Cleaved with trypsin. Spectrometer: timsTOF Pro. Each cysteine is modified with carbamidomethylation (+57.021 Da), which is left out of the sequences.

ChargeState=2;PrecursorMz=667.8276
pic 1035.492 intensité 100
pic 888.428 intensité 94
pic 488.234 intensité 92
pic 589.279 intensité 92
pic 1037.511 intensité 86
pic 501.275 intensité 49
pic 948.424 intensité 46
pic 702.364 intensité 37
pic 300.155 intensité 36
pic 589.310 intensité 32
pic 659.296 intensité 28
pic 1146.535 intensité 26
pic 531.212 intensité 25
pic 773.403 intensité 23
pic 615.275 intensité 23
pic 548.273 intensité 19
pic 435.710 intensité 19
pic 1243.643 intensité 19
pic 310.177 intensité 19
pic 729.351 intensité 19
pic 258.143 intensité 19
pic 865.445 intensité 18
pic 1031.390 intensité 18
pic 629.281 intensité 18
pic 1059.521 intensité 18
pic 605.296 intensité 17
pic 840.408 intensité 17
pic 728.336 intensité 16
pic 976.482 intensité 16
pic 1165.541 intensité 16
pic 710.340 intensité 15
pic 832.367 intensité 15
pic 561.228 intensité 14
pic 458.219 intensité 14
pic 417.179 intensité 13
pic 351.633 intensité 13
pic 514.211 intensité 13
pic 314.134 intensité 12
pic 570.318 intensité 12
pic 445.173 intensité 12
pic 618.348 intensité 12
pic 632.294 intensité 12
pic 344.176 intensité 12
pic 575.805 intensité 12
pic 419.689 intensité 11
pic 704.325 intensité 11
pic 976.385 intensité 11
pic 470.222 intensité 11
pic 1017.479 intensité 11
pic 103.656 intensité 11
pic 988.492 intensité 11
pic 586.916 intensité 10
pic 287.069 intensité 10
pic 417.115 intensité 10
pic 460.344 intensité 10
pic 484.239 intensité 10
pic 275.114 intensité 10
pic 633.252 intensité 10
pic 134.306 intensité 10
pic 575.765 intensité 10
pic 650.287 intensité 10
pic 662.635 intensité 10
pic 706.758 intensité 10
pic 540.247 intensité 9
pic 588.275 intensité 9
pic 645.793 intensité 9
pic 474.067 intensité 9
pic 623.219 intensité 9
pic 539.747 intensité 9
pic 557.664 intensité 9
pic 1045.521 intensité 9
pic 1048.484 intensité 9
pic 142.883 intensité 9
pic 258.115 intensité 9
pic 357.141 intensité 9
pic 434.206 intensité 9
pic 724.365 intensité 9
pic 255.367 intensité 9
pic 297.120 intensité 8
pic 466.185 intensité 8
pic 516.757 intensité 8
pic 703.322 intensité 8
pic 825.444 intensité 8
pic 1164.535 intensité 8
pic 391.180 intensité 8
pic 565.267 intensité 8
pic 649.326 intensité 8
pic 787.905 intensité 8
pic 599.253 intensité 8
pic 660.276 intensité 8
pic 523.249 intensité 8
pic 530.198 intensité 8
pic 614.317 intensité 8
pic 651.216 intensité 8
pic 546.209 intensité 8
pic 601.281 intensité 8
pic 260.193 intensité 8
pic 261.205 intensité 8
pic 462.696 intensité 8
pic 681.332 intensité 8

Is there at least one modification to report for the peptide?
Nope.

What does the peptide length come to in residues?
12 residues.

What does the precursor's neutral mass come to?
The neutral mass is 1333.641 Da, from (m/z − 1.00728) × 2.

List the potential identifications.
GIEFDAITPDEK [0.99]

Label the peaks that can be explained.
* 258.143 = y(2)-H2O
* 300.155 = b(3)
* 314.134 = int. TPD
* 391.180 = y(3)
* 435.710 = y(8)-H2O(2+)
* 470.222 = y(4)-H2O
* 488.234 = y(4)
* 589.279 = y(5)
* 615.275 = b(6)-H2O
* 702.364 = y(6)
* 773.403 = y(7)
* 888.428 = y(8)
* 1017.479 = y(9)-H2O
* 1035.492 = y(9)
* 1146.535 = y(10)-H2O
* 1164.535 = y(10)